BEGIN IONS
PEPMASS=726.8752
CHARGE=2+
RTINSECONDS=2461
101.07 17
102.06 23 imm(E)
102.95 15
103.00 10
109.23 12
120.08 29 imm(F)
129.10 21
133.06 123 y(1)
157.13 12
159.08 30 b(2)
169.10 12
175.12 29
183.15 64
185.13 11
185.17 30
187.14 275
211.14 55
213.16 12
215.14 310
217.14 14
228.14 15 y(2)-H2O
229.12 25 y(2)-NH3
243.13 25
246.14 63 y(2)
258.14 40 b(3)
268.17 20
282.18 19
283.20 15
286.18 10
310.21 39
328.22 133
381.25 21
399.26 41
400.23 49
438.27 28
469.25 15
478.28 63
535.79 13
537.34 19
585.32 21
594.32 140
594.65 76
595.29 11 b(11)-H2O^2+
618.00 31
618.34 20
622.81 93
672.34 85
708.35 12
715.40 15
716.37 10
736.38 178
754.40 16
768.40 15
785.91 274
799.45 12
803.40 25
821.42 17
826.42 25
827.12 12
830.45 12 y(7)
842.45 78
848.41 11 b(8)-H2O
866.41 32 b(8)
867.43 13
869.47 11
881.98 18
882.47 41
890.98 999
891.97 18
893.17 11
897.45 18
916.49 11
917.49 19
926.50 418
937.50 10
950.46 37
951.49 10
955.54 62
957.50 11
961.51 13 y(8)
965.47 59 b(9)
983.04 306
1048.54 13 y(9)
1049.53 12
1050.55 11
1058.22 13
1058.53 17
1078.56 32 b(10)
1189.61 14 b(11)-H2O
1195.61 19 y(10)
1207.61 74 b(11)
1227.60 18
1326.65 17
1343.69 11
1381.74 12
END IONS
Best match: TGVFSMKDVLELN - strong, 90%
Modified residues: none | Elemental formula: C64H105N15O21S | Calculated mass: 1451.7330 Da | Intensity explained: 12% | Bond coverage: 10 of 12 | Protein match: 4-hydroxy-tetrahydrodipicolinate reductase (dapB, F0RH47) | Organism: Cellulophaga lytica | Observed mass: 1451.736 Da | Residues the ladder does not order: T1-G2, K7-D8

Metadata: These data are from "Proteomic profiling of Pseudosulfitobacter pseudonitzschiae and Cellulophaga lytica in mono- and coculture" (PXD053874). The study's record names Cellulophaga lytica and Pseudosulfitobacter pseudonitzschiae. Sample details: material: cells from agar colonies; medium: RMAR agar (1.2% agar). Proteins were cut into peptides with trypsin. Instrument: Orbitrap Exploris 480; fragmentation: HCD.